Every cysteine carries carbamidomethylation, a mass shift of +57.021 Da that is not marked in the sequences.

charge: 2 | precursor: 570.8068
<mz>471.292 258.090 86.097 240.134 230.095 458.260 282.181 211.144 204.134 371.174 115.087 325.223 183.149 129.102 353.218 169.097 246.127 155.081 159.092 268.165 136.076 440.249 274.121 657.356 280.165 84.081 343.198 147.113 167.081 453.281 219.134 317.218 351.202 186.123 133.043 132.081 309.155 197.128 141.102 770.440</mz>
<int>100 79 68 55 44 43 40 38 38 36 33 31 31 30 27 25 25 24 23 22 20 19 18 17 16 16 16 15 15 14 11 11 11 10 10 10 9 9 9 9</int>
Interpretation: PCLIGEPGIGK (prob. 0.99)
Theoretical neutral mass: 1139.6009 Da | Precursor mass error: -1.6 ppm | Matched intensity: 47% | Observed mass: 1139.599 Da | Specificity: one end was not made by the enzyme
Assigned peaks:
| m/z | ion |
|---|---|
| 471.292 | y5 |
| 258.090 | b2 |
| 86.097 | L/I immonium |
| 230.095 | a2 |
| 204.134 | y2 |
| 371.174 | b3 |
| 129.102 | y1-H2O |
| 268.165 | PGI internal |
| 657.356 | y7 |
| 84.081 | K-NH3 immonium |
| 147.113 | y1 |
| 317.218 | y3 |
| 186.123 | y2-H2O |
| 133.043 | C(cam) immonium |
| 770.440 | y8 |

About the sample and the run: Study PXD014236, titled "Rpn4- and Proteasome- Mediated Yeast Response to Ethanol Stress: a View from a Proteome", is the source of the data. Organism: Saccharomyces cerevisiae. Baker's yeast strains (wild type, RPN4 deletion, and reduced-proteasome PRE1 promoter mutant) were exposed briefly to ethanol. The proteomes were compared to see how the ubiquitin-proteasome system and Rpn4 shape the ethanol stress response. Recorded for this sample: medium: YPD. Cleavage enzyme: trypsin. The measurements were made on Q Exactive HF.